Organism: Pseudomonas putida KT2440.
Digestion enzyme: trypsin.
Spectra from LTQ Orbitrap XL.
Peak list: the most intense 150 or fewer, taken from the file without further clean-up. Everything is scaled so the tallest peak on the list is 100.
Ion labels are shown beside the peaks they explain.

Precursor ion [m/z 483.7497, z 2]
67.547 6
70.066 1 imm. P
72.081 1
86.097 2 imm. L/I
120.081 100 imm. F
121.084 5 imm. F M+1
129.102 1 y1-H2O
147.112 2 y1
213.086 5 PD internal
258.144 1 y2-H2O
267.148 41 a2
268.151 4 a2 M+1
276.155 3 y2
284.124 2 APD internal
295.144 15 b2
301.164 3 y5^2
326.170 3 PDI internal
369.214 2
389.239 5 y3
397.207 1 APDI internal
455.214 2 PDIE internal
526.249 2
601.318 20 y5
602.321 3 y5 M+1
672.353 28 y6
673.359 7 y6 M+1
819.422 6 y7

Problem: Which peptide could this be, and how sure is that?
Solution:
#1 FFAPDIEK - 99%

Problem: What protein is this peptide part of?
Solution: Histidine ammonia-lyase (hutH, Q88CZ7), residues 481 to 488.

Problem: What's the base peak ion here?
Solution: Assignment for m/z 120.081: imm. F, i.e. the immonium ion of phenylalanine.